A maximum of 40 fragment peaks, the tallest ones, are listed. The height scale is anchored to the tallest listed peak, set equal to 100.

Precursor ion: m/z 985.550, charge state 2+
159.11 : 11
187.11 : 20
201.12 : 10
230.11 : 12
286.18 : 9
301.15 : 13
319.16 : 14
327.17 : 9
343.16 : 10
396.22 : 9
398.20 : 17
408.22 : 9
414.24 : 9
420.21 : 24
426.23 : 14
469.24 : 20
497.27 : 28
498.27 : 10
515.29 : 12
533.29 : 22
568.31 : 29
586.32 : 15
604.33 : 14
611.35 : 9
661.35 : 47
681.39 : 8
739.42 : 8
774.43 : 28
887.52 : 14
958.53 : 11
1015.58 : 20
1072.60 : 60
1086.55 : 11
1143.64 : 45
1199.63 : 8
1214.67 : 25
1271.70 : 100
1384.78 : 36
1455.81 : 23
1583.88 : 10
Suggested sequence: SVVTGAAIGAAGGALLGALTGDK (confident, 99%)
Modified residues: none | Cleavages seen: 17 of 22 | Measured neutral mass: 1969.085 Da | Residues whose order the peaks leave open: S1-V2, G5-A6, G13-A14, G21-K23
Ions assigned:
a2: 159.11
b2: 187.11
VT internal: 201.12
TGA internal: 230.11
b3: 286.18
y3-H2O: 301.15
y3: 319.16
y4: 420.21
b5-H2O: 426.23
b6-H2O: 497.27
b6: 515.29
y5: 533.29
b7-H2O: 568.31
b7: 586.32
y6: 604.33
y7: 661.35
b8-H2O: 681.39
y8: 774.43
y9: 887.52
y11: 1015.58
y12: 1072.60
y13: 1143.64
y14: 1214.67
y15: 1271.70
y16: 1384.78
y17: 1455.81
y19: 1583.88

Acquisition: The protease here was trypsin. What were the spectra measured on? Q Exactive.